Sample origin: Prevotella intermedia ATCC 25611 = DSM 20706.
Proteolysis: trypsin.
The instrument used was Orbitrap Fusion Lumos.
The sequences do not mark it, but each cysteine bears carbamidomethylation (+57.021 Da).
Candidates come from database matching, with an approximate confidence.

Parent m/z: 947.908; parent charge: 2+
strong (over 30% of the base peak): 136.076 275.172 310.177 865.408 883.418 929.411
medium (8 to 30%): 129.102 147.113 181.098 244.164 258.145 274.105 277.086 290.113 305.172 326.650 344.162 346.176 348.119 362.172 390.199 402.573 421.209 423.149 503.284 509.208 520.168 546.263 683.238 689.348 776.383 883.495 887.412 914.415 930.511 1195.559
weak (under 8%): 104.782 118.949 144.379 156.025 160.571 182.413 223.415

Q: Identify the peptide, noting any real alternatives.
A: DSYGNYYQQSGEIDQK
Reliability: 99%

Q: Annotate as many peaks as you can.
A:
136.076 imm. Y
275.172 y2
776.383 y7
129.102 y1-H2O
147.113 y1
390.199 y3
258.145 y2-NH3
689.348 y6
1195.559 y10
520.168 b5-NH3
503.284 y4
887.412 y8-NH3
348.119 b3-H2O
423.149 b4
683.238 b6-NH3
274.105 internal-SGE